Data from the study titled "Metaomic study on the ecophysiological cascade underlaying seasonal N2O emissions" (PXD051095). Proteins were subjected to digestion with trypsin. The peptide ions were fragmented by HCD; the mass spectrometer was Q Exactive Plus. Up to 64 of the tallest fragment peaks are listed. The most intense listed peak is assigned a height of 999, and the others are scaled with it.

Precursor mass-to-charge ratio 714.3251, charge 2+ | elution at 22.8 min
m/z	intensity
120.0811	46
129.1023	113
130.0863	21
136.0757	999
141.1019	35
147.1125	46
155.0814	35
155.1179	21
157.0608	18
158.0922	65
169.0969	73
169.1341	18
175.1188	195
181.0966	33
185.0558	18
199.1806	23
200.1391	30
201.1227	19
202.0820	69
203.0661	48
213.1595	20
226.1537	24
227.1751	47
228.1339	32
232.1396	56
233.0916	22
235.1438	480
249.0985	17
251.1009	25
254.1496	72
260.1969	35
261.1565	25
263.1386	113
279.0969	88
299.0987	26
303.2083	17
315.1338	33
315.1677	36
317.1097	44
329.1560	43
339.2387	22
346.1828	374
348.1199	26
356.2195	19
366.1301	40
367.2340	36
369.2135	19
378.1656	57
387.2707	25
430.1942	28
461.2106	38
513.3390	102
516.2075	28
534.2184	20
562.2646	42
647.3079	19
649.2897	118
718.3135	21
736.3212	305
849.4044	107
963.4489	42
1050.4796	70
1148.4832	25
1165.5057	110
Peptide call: VYDSNLSSTDNGR
Posterior probability: 99%
Molecular formula: C57H90N18O25; Monoisotopic mass: 1426.6325 Da; Precursor mass error: +2.2 ppm; Intensity explained: 77%; Backbone bonds with an ion: 10 of 12; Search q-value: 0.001; Observed mass: 1426.636 Da
Annotation: Imm-Y = 136.0757 | y1-NH3 = 158.0922 | y1 = 175.1188 | int DS-H2O = 185.0558 | int NL-CO = 200.1391 | int LS = 201.1227 | int SN = 202.0820 | int DS = 203.0661 | int NL = 228.1339 | y2 = 232.1396 | a2 = 235.1438 | int YD-CO = 251.1009 | b2 = 263.1386 | int YD = 279.0969 | int DSN-H2O = 299.0987 | int SNL = 315.1677 | int DSN = 317.1097 | y3-NH3 = 329.1560 | y3 = 346.1828 | int YDS-H2O = 348.1199 | int YDS = 366.1301 | b3 = 378.1656 | int DSNL = 430.1942 | y4 = 461.2106 | y6 = 649.2897 | y7-H2O = 718.3135 | y7 = 736.3212 | y8 = 849.4044 | y9 = 963.4489 | y10 = 1050.4796 | y11-NH3 = 1148.4832 | y11 = 1165.5057